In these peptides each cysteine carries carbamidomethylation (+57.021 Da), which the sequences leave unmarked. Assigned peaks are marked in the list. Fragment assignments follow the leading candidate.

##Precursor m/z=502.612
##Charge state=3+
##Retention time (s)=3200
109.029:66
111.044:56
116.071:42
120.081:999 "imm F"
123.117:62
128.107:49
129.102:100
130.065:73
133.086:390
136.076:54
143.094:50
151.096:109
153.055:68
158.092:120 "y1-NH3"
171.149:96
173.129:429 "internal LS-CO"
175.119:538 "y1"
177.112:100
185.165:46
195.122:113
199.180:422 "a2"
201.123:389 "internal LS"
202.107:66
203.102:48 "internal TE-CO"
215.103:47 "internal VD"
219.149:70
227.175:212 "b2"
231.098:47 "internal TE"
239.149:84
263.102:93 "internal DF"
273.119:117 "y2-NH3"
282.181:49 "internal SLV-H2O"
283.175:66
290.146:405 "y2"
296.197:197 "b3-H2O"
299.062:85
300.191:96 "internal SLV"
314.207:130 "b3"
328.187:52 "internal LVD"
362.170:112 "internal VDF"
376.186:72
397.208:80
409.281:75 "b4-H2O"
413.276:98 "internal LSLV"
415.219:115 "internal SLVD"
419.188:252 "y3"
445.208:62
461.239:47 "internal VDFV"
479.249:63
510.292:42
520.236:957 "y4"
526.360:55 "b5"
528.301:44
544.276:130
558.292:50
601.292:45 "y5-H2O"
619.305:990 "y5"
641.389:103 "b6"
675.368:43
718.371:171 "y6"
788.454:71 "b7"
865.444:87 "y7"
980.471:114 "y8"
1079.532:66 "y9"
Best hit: ILSLVDFVVTEDR (very high, 99%)
Molecular formula: C68H112N16O22 | Calculated monoisotopic mass: 1504.8137 Da | Matched intensity: 76% | Cleavages seen: 11 of 12 | Organism: Coprothermobacter proteolyticus

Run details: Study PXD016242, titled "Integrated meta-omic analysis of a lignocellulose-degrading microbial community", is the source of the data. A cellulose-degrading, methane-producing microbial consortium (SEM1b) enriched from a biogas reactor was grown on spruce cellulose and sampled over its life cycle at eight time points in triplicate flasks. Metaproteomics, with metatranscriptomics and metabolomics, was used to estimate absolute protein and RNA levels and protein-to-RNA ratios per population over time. Recorded for this sample: organism: SEM1b microbial consortium (Ruminiclostridium thermocellum, Coprothermobacter proteolyticus, Methanothermobacter thermautotrophicus and others); material: cells from culture; medium: spruce cellulose medium; time: 13 h. The protease here was trypsin. Instrument: Q Exactive, HCD.